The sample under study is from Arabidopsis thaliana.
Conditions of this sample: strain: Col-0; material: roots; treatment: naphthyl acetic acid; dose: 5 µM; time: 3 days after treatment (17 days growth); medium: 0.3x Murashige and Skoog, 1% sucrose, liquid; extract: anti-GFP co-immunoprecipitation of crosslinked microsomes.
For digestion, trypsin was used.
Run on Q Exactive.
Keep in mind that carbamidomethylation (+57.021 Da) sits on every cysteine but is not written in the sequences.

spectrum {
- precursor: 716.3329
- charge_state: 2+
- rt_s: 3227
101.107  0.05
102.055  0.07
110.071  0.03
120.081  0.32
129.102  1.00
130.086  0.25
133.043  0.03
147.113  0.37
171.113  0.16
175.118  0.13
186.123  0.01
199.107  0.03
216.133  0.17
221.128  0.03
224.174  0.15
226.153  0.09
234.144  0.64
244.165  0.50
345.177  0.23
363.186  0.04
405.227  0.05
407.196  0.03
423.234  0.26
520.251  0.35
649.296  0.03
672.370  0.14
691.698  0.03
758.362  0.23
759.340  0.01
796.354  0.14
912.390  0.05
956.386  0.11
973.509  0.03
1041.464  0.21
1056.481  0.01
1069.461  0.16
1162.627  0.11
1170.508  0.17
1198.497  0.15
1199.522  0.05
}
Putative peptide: FTRN(deam)EFCLESK - 0.98
Modifications: deamidation on N4 | Theoretical neutral mass: 1430.6500 Da | Mass error: +0.9 ppm | Matched intensity: 63% | Backbone bonds with an ion: 8 of 10 | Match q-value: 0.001 | Neutral mass: 1430.651 Da | Residues the ladder does not order: F1-R3
Fragment assignments: 101.107 -> Imm-K, 102.055 -> Imm-E, 120.081 -> Imm-F, 129.102 -> y1-H2O, 130.086 -> y1-NH3, 133.043 -> Imm-C(cam), 147.113 -> y1, 216.133 -> y2-H2O, 221.128 -> a2, 234.144 -> y2, 345.177 -> y3-H2O, 363.186 -> y3, 405.227 -> b3, 520.251 -> b4, 649.296 -> b5, 796.354 -> b6, 956.386 -> b7, 1069.461 -> b8, 1198.497 -> b9